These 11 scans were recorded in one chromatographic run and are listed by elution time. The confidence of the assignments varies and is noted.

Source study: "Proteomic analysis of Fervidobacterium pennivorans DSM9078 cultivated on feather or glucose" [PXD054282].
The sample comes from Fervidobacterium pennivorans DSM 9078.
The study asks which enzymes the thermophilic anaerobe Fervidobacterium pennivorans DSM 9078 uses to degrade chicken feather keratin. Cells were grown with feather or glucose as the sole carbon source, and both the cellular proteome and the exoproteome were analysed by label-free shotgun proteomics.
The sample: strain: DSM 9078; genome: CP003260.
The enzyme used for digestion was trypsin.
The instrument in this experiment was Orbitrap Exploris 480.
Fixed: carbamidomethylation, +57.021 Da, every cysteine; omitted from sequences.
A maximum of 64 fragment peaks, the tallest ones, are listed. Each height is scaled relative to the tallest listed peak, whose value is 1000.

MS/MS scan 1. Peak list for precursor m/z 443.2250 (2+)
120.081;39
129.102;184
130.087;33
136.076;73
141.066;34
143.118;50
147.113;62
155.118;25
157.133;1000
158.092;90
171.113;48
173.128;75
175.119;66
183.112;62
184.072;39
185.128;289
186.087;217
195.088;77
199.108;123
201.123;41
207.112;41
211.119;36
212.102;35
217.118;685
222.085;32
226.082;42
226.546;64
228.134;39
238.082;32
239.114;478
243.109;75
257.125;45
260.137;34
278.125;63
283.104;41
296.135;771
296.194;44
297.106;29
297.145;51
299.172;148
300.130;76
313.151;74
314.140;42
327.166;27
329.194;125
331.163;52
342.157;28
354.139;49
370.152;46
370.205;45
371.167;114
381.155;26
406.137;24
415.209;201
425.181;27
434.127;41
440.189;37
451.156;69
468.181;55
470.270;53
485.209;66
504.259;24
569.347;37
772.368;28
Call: AINAGQNPT
P(correct): 0.98
Fragment ions: 157.133 a2, 185.128 b2, 199.108 y2-H2O, 217.118 y2, 243.109 int(NAG), 257.125 int(AGQ), 299.172 b3, 300.130 int(GQN), 313.151 y3-H2O, 331.163 y3, 370.205 b4, 371.167 int(NAGQ)

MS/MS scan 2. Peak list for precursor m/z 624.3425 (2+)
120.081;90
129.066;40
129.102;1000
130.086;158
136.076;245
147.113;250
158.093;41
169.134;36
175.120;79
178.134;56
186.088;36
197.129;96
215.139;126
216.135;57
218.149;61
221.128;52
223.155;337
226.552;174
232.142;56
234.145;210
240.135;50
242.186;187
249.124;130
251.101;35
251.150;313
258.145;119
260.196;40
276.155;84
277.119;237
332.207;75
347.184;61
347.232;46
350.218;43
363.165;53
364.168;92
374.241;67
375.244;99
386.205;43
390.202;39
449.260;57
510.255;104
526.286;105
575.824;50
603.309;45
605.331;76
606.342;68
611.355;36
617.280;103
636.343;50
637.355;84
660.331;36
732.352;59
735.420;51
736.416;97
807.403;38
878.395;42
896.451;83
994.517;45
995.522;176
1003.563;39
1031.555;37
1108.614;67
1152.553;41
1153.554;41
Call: HLVTNAVYAEK isolated at M+3
P(correct): 0.99
Fragment ions: 129.102 y1-H2O, 130.086 y1-NH3, 136.076 imm. Y, 147.113 y1, 223.155 a2, 251.150 b2, 258.145 y2-H2O, 276.155 y2, 332.207 b3-H2O, 350.218 b3, 386.205 int(VTNA), 510.255 y4, 636.343 b6, 735.420 b7, 994.517 y9, 995.522 y9 M+1

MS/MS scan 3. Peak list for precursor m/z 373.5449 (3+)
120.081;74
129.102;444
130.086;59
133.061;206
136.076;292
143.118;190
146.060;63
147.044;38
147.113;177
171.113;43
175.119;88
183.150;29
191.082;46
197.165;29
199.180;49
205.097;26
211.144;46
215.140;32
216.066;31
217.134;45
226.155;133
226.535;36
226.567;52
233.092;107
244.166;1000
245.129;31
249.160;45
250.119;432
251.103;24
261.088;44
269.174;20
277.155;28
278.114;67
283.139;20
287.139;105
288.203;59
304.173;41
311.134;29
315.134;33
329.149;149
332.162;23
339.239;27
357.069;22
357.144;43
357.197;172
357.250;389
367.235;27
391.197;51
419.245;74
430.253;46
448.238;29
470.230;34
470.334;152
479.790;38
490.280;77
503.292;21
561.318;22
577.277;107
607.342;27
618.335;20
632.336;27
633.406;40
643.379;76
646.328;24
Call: KLTDKPFGVN
P(correct): 0.25
Close rivals: YNELNKLPK, probability 0.15
Another sequence also explains some of the peaks.
Fragment ions for the first candidate: 120.081 imm. F, 133.061 y1

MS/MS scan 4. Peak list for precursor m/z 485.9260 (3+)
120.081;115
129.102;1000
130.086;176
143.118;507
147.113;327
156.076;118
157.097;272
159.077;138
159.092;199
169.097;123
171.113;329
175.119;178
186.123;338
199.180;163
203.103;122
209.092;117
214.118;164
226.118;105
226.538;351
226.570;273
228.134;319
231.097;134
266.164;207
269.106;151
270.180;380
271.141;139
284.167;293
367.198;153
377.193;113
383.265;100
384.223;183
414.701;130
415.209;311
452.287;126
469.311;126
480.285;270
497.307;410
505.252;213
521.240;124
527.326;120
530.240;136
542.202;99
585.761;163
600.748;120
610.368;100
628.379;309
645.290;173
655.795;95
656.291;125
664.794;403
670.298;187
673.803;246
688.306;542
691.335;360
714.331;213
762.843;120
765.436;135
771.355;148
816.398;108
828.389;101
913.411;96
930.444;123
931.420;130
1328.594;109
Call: RSLGLTHWQAMR
P(correct): 0.90
Fragment ions: 159.092 imm. W, 175.119 y1, 377.193 y3, 414.701 y6++, 505.252 y4, 527.326 b5, 610.368 b6-H2O, 628.379 b6, 691.335 y5, 765.436 b7, 828.389 y6

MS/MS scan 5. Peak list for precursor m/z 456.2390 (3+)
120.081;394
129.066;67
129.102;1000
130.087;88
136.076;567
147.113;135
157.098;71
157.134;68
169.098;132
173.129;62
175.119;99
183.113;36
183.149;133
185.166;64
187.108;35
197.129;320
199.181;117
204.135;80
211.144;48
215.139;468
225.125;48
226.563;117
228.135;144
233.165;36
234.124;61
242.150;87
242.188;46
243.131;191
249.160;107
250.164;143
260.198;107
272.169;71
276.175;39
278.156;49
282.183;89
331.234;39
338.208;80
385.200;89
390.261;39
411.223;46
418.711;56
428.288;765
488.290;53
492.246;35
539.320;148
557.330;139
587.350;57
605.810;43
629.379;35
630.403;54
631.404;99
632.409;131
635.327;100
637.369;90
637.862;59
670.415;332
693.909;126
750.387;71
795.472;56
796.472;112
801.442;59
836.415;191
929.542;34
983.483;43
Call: GVINFPKDYEGK
P(correct): 0.60
Fragment ions: 120.081 imm. F, 129.102 a2, 130.087 y1-NH3, 136.076 imm. Y, 147.113 y1, 157.098 b2, 187.108 y2-NH3, 204.135 y2, 242.188 a3, 418.711 y7++, 492.246 y8++, 605.810 y10++, 836.415 y7, 983.483 y8

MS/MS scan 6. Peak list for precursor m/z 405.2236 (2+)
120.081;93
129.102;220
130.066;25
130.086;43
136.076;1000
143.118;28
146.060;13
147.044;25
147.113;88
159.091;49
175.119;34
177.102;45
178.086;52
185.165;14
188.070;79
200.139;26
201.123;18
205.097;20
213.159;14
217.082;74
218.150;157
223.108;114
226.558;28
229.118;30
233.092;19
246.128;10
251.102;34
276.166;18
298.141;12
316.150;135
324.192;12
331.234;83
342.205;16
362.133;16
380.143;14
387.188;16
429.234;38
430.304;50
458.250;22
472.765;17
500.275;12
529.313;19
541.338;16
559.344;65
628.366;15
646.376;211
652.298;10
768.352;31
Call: YSEVIAK
P(correct): 0.85
Close rivals: YSEIVAK, probability 0.15
Another sequence also explains some of the peaks.
Fragment ions for the first candidate: 129.102 y1-H2O, 130.086 y1-NH3, 136.076 imm. Y, 147.113 y1, 185.165 int(VI-CO), 200.139 y2-H2O, 201.123 y2-NH3, 213.159 int(VI), 217.082 int(SE), 218.150 y2, 223.108 a2, 229.118 int(EV), 233.092 b2-H2O, 251.102 b2, 298.141 int(SEV-H2O), 316.150 int(SEV), 324.192 int(EVI-H2O), 331.234 y3, 342.205 int(EVI), 362.133 b3-H2O, 380.143 b3, 429.234 int(SEVI), 430.304 y4, 541.338 y5-H2O, 559.344 y5, 628.366 y6-H2O, 646.376 y6

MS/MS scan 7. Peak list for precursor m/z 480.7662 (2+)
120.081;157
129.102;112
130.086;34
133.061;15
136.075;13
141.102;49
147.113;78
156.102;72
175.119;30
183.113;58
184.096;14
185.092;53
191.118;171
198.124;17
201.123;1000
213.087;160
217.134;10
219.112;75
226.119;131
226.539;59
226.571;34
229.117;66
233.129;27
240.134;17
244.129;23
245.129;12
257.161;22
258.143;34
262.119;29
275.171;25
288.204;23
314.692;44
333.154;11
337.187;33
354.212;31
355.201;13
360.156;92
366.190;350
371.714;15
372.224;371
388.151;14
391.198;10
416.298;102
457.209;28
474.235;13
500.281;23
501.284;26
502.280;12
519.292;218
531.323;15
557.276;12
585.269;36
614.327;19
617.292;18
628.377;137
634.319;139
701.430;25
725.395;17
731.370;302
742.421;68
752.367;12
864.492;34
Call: AFNPDLRK
P(correct): 0.99
Fragment ions: 120.081 imm. F, 129.102 y1-H2O, 130.086 y1-NH3, 147.113 y1, 191.118 a2, 219.112 b2, 257.161 y4-H2O++, 314.692 y5++, 333.154 b3, 371.714 y6++, 416.298 y3, 531.323 y4, 628.377 y5, 725.395 y6-NH3, 742.421 y6

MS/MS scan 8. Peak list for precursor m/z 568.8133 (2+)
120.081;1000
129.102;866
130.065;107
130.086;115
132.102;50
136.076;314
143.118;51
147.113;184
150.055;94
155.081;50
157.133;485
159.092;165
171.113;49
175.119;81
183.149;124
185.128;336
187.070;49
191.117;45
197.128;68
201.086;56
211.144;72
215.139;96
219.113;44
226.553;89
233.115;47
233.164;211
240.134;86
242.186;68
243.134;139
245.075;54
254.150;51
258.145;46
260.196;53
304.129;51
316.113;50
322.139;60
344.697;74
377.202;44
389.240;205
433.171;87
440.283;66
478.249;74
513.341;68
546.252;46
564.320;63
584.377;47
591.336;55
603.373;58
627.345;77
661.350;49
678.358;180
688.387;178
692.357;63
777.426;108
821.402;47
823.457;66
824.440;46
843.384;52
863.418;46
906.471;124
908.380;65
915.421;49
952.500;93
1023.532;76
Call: LAEGYTIKEL
P(correct): 0.99
Fragment ions: 132.102 y1, 136.076 imm. Y, 157.133 a2, 185.128 b2, 243.134 y2-H2O, 304.129 int(GYT-H2O), 322.139 int(GYT), 389.240 y3, 603.373 y5, 823.457 y7, 952.500 y8, 1023.532 y9

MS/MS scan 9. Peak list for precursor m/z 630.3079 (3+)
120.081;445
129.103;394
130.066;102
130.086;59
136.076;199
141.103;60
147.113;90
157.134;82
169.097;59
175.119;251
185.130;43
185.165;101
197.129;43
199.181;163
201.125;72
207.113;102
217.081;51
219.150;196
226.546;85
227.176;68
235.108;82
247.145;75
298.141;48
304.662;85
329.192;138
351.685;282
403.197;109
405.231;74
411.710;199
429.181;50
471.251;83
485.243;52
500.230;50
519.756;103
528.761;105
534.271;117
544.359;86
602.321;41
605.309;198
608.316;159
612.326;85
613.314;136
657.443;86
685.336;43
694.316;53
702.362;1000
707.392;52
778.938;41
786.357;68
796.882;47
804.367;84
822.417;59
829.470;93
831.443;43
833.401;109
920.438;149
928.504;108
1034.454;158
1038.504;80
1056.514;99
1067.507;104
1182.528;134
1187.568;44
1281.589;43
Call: KNDLHVDFSMPAEMVR
P(correct): 0.99
Fragment ions: 120.081 imm. F, 141.103 int(PA-CO), 169.097 int(PA), 175.119 y1, 207.113 int(FS-CO), 235.108 int(FS), 298.141 int(PAE), 304.662 b5++, 351.685 y6++, 403.197 b7-NH3++, 405.231 y3, 411.710 b7++, 429.181 int(MPAE), 471.251 b4, 485.243 b8++, 519.756 b9-H2O++, 528.761 b9++, 534.271 y4, 605.309 y5, 608.316 b5, 685.336 y6-NH3, 702.362 y6, 707.392 b6, 822.417 b7, 833.401 y7, 920.438 y8, 1038.504 b9-H2O, 1056.514 b9, 1067.507 y9, 1182.528 y10, 1187.568 b10, 1281.589 y11

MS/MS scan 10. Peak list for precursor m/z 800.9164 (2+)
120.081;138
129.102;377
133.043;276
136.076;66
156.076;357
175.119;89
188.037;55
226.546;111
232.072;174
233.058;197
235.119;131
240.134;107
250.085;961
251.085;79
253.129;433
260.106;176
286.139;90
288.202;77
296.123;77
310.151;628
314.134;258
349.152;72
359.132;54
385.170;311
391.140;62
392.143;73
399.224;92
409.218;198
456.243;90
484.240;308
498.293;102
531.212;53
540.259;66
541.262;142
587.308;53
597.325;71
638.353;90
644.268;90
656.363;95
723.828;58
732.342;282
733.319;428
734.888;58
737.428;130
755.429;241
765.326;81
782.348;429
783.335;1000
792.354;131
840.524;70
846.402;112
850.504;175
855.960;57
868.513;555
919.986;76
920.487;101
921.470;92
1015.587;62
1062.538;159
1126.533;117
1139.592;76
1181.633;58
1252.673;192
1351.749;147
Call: EKGVELVIPTDAVCA
P(correct): 0.90
Fragment ions: 133.043 imm. C(cam), 240.134 b2-H2O, 250.085 y2, 286.139 int(GVE), 296.123 int(PTD-H2O), 314.134 int(PTD), 349.152 y3, 385.170 int(PTDA), 399.224 int(GVEL), 484.240 int(PTDAV), 638.353 b6-H2O, 644.268 int(PTDAVC), 656.363 b6, 733.319 y7, 737.428 b7-H2O, 755.429 b7, 840.524 a8, 846.402 y8, 850.504 b8-H2O, 868.513 b8, 1181.633 b11, 1252.673 b12, 1351.749 b13

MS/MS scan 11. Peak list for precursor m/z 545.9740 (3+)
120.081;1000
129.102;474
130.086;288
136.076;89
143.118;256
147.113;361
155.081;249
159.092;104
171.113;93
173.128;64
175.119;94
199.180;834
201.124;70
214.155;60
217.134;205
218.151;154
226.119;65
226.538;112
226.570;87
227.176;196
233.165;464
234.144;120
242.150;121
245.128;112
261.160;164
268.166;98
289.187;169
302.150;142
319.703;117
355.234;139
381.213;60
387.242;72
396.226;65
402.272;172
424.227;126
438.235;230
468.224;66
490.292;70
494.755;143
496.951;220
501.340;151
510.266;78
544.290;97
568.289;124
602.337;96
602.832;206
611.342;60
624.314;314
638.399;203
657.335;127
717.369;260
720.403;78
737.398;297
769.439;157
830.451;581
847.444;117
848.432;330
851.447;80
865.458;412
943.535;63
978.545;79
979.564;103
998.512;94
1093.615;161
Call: FPGIQGGPLMHVIAAK
P(correct): 0.99
Fragment ions: 120.081 imm. F, 129.102 y1-H2O, 130.086 y1-NH3, 147.113 y1, 201.124 y2-NH3, 217.134 a2, 218.151 y2, 245.128 b2, 268.166 int(PGI), 289.187 y3, 302.150 b3, 319.703 y6++, 355.234 int(VIAA), 396.226 int(PGIQ), 402.272 y4, 490.292 y9++, 496.951 y15+++, 501.340 y5, 510.266 int(PGIQGG), 568.289 b11++, 602.832 y12-NH3++, 611.342 y12++, 638.399 y6, 657.335 b7, 769.439 y7, 998.512 b10, 1093.615 y11